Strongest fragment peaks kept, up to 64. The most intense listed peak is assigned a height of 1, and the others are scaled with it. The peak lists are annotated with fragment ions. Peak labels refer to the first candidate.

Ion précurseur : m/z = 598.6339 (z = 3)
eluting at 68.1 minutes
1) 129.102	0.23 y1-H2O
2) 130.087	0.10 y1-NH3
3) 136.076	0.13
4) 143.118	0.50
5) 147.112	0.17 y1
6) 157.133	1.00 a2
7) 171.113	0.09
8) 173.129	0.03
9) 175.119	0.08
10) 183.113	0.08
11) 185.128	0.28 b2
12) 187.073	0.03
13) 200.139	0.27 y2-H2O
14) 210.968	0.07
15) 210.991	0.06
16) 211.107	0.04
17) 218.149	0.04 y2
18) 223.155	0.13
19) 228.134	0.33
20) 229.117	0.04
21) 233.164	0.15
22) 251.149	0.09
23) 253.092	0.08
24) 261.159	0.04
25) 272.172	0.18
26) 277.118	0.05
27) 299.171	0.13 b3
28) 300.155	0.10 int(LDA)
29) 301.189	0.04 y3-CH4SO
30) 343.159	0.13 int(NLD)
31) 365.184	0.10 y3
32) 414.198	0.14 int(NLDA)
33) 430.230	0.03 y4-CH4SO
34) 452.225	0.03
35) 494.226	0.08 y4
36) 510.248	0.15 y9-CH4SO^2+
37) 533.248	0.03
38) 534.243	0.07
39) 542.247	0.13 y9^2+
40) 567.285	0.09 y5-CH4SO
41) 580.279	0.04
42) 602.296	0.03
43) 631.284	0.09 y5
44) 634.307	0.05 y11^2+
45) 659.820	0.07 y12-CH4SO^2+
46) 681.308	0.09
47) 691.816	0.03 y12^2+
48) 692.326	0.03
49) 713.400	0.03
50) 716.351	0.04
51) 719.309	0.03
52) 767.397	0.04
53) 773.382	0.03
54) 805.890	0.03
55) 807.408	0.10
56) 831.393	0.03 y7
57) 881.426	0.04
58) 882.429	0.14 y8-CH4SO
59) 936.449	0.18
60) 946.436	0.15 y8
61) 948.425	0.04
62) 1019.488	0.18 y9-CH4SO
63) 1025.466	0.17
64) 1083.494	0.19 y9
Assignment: ALNLDAIHDTVHEM(+15.99)AK
P(correct): 99%
Chemical formula: C76H124N22O26S | Monoisotopic mass: 1792.8778 Da | Precursor mass error: +1.2 ppm | Share of listed intensity explained: 56% | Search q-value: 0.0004 | Neutral mass: 1792.880 Da | Stretches of unproven order: A1-L2, A6-I7, T10-V11
Likely co-fragmented peptide: IFENLQNYR/2 at m/z 598.81, with 175.119 [y1], 261.159 [b2], 452.225 [y3], 580.279 [y4], 807.408 [y6], 936.449 [y7]

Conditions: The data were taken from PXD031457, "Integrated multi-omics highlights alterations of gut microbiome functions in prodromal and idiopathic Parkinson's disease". Experimental condition: organism: human gut metagenome; material: feces. Digestion: trypsin. Acquisition was done on Q Exactive HF.